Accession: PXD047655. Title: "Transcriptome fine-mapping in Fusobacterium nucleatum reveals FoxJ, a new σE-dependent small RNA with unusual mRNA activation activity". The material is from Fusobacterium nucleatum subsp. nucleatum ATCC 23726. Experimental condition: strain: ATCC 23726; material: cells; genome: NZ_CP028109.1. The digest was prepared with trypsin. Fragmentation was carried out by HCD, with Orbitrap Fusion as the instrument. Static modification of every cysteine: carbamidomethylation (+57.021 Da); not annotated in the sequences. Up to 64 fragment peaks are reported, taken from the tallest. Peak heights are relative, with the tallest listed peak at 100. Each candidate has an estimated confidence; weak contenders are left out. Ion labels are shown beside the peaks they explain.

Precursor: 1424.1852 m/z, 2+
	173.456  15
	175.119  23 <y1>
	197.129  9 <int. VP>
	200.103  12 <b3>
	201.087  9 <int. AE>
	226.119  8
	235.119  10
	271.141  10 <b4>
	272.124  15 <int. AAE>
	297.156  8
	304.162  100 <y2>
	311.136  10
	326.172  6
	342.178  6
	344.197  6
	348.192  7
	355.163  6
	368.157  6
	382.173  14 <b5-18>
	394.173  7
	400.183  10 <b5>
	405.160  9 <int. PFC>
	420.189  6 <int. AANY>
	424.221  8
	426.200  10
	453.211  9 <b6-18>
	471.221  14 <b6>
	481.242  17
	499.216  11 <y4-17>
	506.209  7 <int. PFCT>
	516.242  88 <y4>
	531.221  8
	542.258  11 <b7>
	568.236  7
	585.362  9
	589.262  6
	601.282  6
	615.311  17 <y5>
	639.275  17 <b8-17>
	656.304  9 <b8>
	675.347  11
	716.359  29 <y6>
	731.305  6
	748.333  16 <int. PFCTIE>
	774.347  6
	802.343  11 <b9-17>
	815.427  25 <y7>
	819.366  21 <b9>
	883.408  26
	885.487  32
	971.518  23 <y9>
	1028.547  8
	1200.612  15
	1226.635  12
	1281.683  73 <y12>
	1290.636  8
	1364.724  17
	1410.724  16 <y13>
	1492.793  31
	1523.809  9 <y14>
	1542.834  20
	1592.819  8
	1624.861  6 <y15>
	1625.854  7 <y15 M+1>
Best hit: AGAAEAANYPFCTIEPNVGVVTVPDER
Conf.: confident, 99%
Modified residues: only the fixed ones | Chemical formula: C124H191N33O42S | Calculated monoisotopic mass: 2846.3545 Da | Precursor error: +0.5 ppm | Share of listed intensity explained: 63% | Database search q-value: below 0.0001 | Taxon: Fusobacterium nucleatum